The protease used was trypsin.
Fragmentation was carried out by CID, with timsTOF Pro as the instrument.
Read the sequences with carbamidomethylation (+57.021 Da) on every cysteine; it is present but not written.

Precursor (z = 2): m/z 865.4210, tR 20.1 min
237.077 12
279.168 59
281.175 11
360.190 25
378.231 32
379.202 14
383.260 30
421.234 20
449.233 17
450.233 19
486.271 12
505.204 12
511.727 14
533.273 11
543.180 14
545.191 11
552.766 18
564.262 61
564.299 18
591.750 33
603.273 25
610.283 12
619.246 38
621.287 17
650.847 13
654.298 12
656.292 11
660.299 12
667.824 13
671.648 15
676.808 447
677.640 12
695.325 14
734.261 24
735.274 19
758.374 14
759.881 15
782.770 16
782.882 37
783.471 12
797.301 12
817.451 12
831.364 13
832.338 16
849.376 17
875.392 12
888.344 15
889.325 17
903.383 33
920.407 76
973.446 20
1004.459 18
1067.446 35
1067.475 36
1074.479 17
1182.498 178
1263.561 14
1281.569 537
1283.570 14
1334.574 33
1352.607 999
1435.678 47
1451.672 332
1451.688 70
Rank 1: YTLADGGGNAFDVAVIF
Posterior probability: 99%
Could also be: none in contention
PTMs: none
Elemental formula: C80H116N18O25
Calculated monoisotopic mass: 1728.8359 Da
Intensity explained: 58%
Precursor neutral mass: 1728.827 Da
Residues whose order the peaks leave open: Y1-A4, G7-N9, I16-F17
Ions assigned:
* 279.168 = y2
* 360.190 = b3-H2O
* 449.233 = b4
* 564.262 = b5
* 603.273 = b6-H2O
* 621.287 = b6
* 660.299 = b7-H2O
* 831.364 = b9-H2O
* 832.338 = b9-NH3
* 849.376 = b9
* 903.383 = b10-NH3
* 920.407 = b10
* 1067.475 = b11
* 1182.498 = b12
* 1263.561 = b13-H2O
* 1281.569 = b13
* 1352.607 = b14
* 1451.688 = b15